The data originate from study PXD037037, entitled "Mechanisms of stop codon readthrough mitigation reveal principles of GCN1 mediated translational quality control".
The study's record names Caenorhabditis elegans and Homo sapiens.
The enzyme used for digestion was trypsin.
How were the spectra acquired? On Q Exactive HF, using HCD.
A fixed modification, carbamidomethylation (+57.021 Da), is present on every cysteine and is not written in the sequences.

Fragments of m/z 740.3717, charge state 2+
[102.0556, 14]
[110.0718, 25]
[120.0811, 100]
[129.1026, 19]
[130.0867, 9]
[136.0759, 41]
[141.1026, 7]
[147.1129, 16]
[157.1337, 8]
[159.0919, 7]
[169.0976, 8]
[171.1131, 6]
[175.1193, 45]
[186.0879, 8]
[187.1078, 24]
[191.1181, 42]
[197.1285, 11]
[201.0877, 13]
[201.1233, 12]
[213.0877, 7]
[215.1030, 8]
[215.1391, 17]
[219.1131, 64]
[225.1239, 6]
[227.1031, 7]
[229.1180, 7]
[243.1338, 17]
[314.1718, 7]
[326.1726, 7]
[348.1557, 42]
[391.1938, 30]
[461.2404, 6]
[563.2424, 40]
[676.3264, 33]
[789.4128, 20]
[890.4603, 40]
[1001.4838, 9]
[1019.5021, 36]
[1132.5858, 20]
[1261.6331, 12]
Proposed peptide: FAELETLLGDTDR
Confidence: confident, 99%
PTMs: none
Elemental formula: C64H102N16O24
Calculated monoisotopic mass: 1478.7253 Da
Backbone bonds with an ion: 9 of 12
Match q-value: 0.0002
Protein: Pre-mRNA-splicing factor Syf1/CRNKL1-like C-terminal HAT-repeats domain-containing protein (syf-3, A9D4S6)
Protein positions: 495-507
Species: Caenorhabditis elegans
Precursor neutral mass: 1478.729 Da
Fragment matches: imm E (102.0556); imm F (120.0811); internal LG (171.1131); y1 (175.1193); a2 (191.1181); internal TL-H2O (197.1285); internal AE (201.0877); internal TL (215.1391); b2 (219.1131); internal EL-H2O (225.1239); internal EL (243.1338); internal AEL (314.1718); b3 (348.1557); y3 (391.1938); b4 (461.2404); y5 (563.2424); y6 (676.3264); y7 (789.4128); y8 (890.4603); y9-H2O (1001.4838); y9 (1019.5021); y10 (1132.5858); y11 (1261.6331)